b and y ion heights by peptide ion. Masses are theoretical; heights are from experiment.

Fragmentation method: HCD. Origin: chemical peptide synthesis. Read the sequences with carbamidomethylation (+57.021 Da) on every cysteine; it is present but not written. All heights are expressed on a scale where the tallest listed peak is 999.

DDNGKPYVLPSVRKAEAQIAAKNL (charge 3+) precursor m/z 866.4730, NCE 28
231.0612	45	b2
246.1448	91	y2
345.1041	91	b3
374.2398	182	y3
402.1255	182	b4
445.2769	91	y4
516.3140	45	y5
530.2205	91	b5
785.4229	91	b14++
798.4650	91	y15++
855.0071	91	y16++
889.4050	91	b8
985.0105	45	b18++
1002.4891	45	b9
1034.5994	999	y19++
1041.5526	136	b19++
1077.0712	136	b20++
1112.5897	227	b21++

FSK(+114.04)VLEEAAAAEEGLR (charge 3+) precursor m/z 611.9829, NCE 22
175.1190	70	y1
235.1077	40	b2
288.2030	30	y2
337.6770	90	y6++
345.2245	180	y3
373.1956	120	y7++
408.7141	110	y8++
409.7240	50	b6++
444.2327	80	y9++
474.2671	310	y4
508.7540	30	y10++
509.7638	400	b8++
545.2824	500	b9++
576.3140	70	b4
580.8010	410	b10++
603.3097	679	y5
616.3195	130	b11++
629.8173	30	y12++
674.3468	999	y6
680.8408	70	b12++
689.3981	80	b5
745.3839	889	y7
800.4205	90	y14++
816.4210	529	y8
818.4407	180	b6
843.9365	60	y15++
887.4581	120	y9
947.4833	170	b7
1016.5007	40	y10
1018.5204	180	b8
1089.5575	180	b9
1160.5946	60	b10
1231.6317	40	b11

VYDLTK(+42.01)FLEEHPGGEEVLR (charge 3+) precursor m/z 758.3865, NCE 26
175.1190	30	y1
263.1390	180	b2
378.1660	360	b3
387.2714	20	y3
428.7298	60	y8++
491.2500	40	b4
497.2592	50	y9++
516.3140	20	y4
561.7805	30	y10++
592.2977	20	b5
626.3018	150	y11++
682.8439	190	y12++
702.3781	20	y6
756.3781	440	y13++
759.3995	60	y7
762.4033	20	b6
841.4308	440	y14++
856.4523	430	y8
891.9547	689	y15++
909.4716	20	b7
948.4967	300	y16++
993.5112	120	y9
1006.0102	999	y17++
1022.5557	10	b8
1087.5419	160	y18++
1122.5538	50	y10
1251.5964	50	y11
1364.6804	30	y12
1511.7489	30	y13

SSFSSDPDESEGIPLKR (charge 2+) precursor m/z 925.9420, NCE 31
175.0713	70	b2
175.1190	170	y1
303.2139	40	y2
322.1397	120	b3
409.1718	140	b4
416.2980	20	y3
513.3508	779	y4
514.7904	30	y9++
611.2308	170	b6
620.8303	569	y11++
626.4348	30	y5
678.3437	80	y12++
683.4563	200	y6
721.8597	90	y13++
765.3757	160	y14++
812.4988	80	y7
823.3104	10	b8
838.9099	150	y15++
882.4260	20	y16++
899.5309	200	y8
952.3530	40	b9
1028.5735	190	y9
1143.6005	90	y10
1240.6532	999	y11
1338.5332	50	b13
1355.6802	140	y12
1442.7122	110	y13
1529.7441	70	y14

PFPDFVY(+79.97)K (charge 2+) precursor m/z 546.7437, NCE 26
147.1128	20	y1
245.1284	400	b2
390.1425	60	y2
424.6831	330	y6++
457.2082	10	b4
489.2109	30	y3
498.2173	110	y7++
636.2793	80	y4
751.3062	40	y5
848.3590	999	y6
995.4274	50	y7